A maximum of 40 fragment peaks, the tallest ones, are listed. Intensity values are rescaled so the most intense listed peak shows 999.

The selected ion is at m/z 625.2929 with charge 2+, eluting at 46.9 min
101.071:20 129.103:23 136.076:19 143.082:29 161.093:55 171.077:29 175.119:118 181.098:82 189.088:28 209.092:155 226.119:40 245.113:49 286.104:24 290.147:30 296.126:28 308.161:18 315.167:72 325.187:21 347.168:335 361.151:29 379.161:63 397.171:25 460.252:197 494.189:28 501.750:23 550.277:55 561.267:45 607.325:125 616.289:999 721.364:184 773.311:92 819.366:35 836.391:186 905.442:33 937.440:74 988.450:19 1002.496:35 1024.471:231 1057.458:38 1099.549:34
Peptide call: QPSTDNFLGDR
Confidence in the match: secure
Precursor error: -1.8 ppm
Cleavages seen: 10 of 10
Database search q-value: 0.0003
Neutral mass: 1248.571 Da
Order not fixed by the main ion series: none
Annotation: 175.119 = y1+; 290.147 = y2+; 347.168 = y3+; 460.252 = y4+; 607.325 = y5+; 721.364 = y6+; 836.391 = y7+; 937.440 = y8+; 1024.471 = y9+; 561.267 = y10++; 226.119 = b2+; 819.366 = y7-NH3+; 209.092 = b2-NH3+; 296.126 = b3-NH3+; 397.171 = b4-NH3+; 773.311 = b7-NH3+; 1057.458 = b10-H2O+; 101.071 = a1+; 616.289 = precursor-H2O++; 161.093 = ST-CO internal; 171.077 = ST-H2O internal; 189.088 = ST internal

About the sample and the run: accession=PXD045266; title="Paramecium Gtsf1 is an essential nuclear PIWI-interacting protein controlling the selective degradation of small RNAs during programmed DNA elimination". The origin of the sample is Paramecium triaurelia. Anti-FLAG M2 agarose IP of whole-cell lysates; on-bead TCEP/MMTS reduction-alkylation and trypsin digestion; nano-LC RP-18 (0-35% ACN, 160 min) on an Orbitrap Elite with data-dependent MS/MS; label-free quantification. The protease here was trypsin. Acquisition was done on LTQ Orbitrap Elite.